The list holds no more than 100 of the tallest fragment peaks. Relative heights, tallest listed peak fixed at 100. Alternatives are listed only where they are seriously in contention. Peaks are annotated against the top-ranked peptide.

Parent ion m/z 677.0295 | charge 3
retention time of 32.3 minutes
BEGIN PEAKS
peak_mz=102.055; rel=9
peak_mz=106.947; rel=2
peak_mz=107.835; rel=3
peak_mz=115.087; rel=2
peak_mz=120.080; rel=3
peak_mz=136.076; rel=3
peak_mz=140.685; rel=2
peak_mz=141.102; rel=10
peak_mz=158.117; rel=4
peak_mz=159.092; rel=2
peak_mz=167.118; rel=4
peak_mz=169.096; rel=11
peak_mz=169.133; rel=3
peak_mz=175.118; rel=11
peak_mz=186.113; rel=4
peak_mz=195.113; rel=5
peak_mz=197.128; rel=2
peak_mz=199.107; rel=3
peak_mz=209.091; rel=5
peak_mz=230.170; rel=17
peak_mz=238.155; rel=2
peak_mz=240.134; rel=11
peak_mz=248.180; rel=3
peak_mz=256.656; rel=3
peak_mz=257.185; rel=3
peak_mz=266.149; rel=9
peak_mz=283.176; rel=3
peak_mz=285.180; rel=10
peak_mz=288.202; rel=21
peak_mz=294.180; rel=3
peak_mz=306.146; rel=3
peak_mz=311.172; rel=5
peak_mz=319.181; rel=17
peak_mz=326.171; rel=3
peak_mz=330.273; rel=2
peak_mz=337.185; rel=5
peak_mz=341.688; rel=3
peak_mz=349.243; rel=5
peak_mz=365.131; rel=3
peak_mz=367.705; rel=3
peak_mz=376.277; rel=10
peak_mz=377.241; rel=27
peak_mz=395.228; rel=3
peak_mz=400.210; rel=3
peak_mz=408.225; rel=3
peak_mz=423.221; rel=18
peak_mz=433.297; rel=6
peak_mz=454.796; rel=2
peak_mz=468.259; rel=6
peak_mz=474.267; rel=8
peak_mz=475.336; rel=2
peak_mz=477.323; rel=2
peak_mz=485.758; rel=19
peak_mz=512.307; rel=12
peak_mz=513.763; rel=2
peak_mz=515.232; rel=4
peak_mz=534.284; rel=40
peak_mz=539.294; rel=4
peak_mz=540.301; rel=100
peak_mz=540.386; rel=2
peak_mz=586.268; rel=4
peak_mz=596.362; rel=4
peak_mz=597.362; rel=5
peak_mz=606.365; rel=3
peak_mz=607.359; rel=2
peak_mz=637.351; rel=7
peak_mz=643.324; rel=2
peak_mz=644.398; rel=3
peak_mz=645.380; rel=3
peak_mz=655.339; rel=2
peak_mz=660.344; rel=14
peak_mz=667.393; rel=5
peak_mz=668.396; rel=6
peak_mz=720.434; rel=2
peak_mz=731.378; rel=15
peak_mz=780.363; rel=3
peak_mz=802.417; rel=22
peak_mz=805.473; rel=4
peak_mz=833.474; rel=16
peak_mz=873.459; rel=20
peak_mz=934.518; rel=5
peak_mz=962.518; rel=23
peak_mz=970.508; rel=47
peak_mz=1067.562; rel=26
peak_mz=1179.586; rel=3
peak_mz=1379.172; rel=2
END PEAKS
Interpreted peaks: [(175.118, "y1 +R"), (288.202, "y2 +I"), (474.267, "y4 +GE"), (660.344, "y5 +W"), (731.378, "y6 +A"), (802.417, "y7 +A"), (873.459, "y8 +A"), (970.508, "y9 +P"), (485.758, "y9++"), (1067.562, "y10 +P"), (534.284, "y10++"), (377.241, "b1 +[TMT6plex]-F"), (540.301, "b2 +Y"), (637.351, "b3 +P"), (833.474, "b5 +PV"), (962.518, "b6 +E"), (643.324, "y5-NH3"), (1179.586, "y11-NH3"), (349.243, "a1"), (512.307, "a2"), (934.518, "a6"), (141.102, "internal PA-CO"), (167.118, "internal PP-CO"), (169.096, "internal PA"), (169.133, "internal PV-CO"), (195.113, "internal PP"), (197.128, "internal PV"), (240.134, "internal PAA"), (266.149, "internal PPA"), (294.180, "internal PPV"), (311.172, "internal PAAA"), (326.171, "internal PVE"), (337.185, "internal PPAA"), (408.225, "internal PPAAA"), (423.221, "internal PPVE"), (102.055, "Imm-E"), (120.080, "Imm-F"), (136.076, "Imm-Y"), (159.092, "Imm-W"), (230.170, "whole tag")]
Proposed peptide: [TMT6plex]-FYPPVEPPAAAWGEIR
Probability correct: 99%
Other possibilities: none in contention
Modified residues: a TMT 6/10/11-plex tag on the N-terminus; Molecular formula: C95[13C]4H142N21[15N]O24; Error: -0.3 ppm; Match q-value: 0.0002; Source protein: Polypeptide N-acetylgalactosaminyltransferase (GALNT10, A0A8V0YXF6); Location: 456-471; Protein's organism: Gallus gallus; Precursor neutral mass: 2028.067 Da

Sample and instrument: The analysed material came from Gallus gallus. Conditions of this sample: strain: specific-pathogen-free chicken; material: bursa of Fabricius; fraction: 5. Digestion enzyme: trypsin. For these measurements the instrument was Q Exactive Plus and fragmentation was done by HCD.